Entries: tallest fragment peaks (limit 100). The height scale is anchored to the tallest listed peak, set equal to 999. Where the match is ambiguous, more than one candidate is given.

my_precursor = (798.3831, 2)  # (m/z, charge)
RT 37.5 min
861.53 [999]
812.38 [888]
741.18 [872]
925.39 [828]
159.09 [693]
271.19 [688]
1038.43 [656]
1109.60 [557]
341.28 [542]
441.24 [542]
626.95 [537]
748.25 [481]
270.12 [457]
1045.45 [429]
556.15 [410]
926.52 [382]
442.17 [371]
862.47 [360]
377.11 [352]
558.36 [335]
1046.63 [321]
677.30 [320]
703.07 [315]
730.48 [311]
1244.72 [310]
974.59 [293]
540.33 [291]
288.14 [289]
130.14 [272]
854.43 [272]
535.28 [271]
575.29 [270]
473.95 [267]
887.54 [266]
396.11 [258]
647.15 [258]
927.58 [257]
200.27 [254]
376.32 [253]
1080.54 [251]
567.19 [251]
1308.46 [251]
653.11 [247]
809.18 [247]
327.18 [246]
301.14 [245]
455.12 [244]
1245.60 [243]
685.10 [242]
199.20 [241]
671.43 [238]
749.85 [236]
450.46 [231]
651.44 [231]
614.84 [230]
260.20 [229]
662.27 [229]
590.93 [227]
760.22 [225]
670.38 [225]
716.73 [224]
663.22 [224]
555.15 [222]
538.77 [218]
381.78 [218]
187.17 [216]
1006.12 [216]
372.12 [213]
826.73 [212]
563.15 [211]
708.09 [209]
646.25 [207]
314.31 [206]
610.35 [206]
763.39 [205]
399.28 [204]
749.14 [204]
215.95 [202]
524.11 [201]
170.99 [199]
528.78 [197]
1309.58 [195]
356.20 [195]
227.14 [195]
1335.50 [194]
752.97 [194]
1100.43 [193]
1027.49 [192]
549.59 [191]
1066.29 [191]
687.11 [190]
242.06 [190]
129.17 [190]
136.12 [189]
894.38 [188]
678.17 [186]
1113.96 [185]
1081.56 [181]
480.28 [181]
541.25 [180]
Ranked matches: {"WTAQALLANADM(ox)M(ox)K": 0.99}
Mods: oxidation on M12 and oxidation on M13 | Molecular formula: C68H110N18O22S2 | Matched intensity: 30% | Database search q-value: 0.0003 | Residues the ladder does not order: W1-T2, A3-Q4, M12-K14
What each peak is: 441.24: y3; 556.15: y4; 626.95: y5; 741.18: y6; 812.38: y7; 925.39: y8; 1038.43: y9; 1109.60: y10; 1308.46: y12; 288.14: b2; 558.36: b5; 671.43: b6; 129.17: y1-H2O; 130.14: y1-NH3; 270.12: b2-H2O; 341.28: b3-H2O; 540.33: b5-H2O; 260.20: a2; 926.52: y8 M+1; 1309.58: y12 M+1

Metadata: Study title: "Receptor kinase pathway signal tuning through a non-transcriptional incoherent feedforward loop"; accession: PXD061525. organism=Arabidopsis thaliana. Recorded for this sample: treatment: CLE45 peptide; material: seedlings; dose: 20 nM; time: 2 h treatment; extract: anti-GFP immunoprecipitate, MAKR5 gel band 60-100 kDa. The digesting enzyme was trypsin. The instrument in this experiment was Orbitrap Fusion. Low-resolution MS/MS; allow 0.5 m/z on fragment masses.